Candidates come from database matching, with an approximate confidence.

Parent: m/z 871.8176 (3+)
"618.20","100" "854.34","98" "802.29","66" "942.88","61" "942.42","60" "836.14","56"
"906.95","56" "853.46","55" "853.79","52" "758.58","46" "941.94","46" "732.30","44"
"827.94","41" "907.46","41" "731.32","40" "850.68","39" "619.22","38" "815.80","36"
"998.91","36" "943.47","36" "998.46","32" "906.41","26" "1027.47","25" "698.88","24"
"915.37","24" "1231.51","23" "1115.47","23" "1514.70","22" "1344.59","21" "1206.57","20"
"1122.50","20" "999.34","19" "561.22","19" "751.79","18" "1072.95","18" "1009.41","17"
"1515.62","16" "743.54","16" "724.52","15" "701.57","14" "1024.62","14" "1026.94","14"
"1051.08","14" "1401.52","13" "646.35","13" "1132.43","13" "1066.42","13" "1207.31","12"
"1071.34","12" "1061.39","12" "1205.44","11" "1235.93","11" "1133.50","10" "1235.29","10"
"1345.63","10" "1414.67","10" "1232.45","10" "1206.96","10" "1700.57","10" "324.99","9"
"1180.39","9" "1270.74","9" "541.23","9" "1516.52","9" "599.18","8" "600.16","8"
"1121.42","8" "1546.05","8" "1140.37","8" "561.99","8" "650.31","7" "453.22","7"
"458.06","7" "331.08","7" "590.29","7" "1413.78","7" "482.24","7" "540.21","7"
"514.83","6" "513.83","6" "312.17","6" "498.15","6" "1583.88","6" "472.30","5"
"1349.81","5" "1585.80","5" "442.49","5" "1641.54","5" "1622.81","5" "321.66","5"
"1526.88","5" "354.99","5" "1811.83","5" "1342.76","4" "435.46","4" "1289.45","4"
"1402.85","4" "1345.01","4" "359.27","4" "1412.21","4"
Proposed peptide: EAGIVDELAYAVLGIALIALGEDIGK (confident)
PTMs: none
Formula: C119H197N27O38
Theoretical neutral mass: 2612.4313 Da
Source protein: 26S proteasome regulatory subunit RPN1 (RPN1, P38764)
Protein's organism: Saccharomyces cerevisiae
Fragment annotation: 618.20 -> y6, 802.29 -> y8, 942.42 -> b19(2+), 906.95 -> b18(2+), 731.32 -> y7, 619.22 -> y6 isotope, 998.91 -> b20(2+), 1027.47 -> b21(2+), 915.37 -> y9, 1231.51 -> b12, 1514.70 -> b15, 1344.59 -> b13, 1122.50 -> y22(2+), 561.22 -> y5, 1072.95 -> y21(2+), 1515.62 -> b15 isotope, 701.57 -> b14(2+), 1401.52 -> b14, 1132.43 -> b11, 1207.31 -> y24(2+), 1061.39 -> b10, 1205.44 -> b24(2+), 1133.50 -> b11 isotope, 1232.45 -> b12 isotope, 514.83 -> y10(2+), 1585.80 -> b16, 1811.83 -> b18

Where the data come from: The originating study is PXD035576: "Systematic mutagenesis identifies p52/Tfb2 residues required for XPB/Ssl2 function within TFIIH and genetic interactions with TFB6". The material is from Saccharomyces cerevisiae. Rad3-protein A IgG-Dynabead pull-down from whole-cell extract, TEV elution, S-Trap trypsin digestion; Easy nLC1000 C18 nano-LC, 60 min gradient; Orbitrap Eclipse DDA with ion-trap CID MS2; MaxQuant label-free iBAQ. Experimental condition: material: Rad3-protein A immunoprecipitate (TFIIH) from whole-cell extract; medium: CSM minus leucine; extract: IgG pull-down, TEV elution, trypsin digest. Cleavage enzyme: trypsin. MS used: Orbitrap Eclipse. Fragments were measured at unit resolution, so match them within 0.5 m/z.